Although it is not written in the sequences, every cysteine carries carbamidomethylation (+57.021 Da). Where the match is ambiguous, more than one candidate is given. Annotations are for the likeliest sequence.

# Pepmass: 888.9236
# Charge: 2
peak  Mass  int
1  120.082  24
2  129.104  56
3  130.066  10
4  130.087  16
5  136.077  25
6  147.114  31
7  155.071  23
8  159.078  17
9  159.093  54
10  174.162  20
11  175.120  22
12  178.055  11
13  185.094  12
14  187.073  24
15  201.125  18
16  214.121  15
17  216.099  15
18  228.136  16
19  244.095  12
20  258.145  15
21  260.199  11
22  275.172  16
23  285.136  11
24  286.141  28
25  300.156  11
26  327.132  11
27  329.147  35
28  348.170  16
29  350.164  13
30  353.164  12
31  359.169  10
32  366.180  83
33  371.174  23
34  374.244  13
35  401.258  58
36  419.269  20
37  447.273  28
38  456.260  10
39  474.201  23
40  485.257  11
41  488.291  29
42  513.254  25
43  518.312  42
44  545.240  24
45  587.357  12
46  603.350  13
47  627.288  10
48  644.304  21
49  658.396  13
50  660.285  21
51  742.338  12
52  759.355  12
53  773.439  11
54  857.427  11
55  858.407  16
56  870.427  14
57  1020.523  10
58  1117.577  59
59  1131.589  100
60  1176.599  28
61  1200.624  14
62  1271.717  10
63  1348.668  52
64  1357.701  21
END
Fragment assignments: 120.08 imm. F, 129.10 y1-H2O, 130.09 y1-NH3, 147.11 y1, 201.13 a2, 258.15 internal SGL, 260.20 y2, 348.17 b3-H2O, 366.18 b3, 374.24 y3, 485.26 a4, 513.25 b4, 603.35 y6, 660.29 b5, 1020.52 y10, 1117.58 y11
Rank 1: DIHFM(+15.99)PCSGLTGANIK
Conf.: tentative
Competing matches: DIHFM(+15.99)PCSGLTGANLK (tentative)
These differ only by I and L, which have the same mass.

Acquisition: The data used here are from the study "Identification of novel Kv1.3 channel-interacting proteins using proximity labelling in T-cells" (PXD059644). The sample material stems from Homo sapiens. Recorded for this sample: strain: Jurkat clone E6-1; material: cells; medium: RPMI-1640 with 10% FBS. Proteolytic enzyme: trypsin. Instrument = Q Exactive. Multiply charged fragments may be listed at their singly charged m/z, since the data were charge-deconvoluted.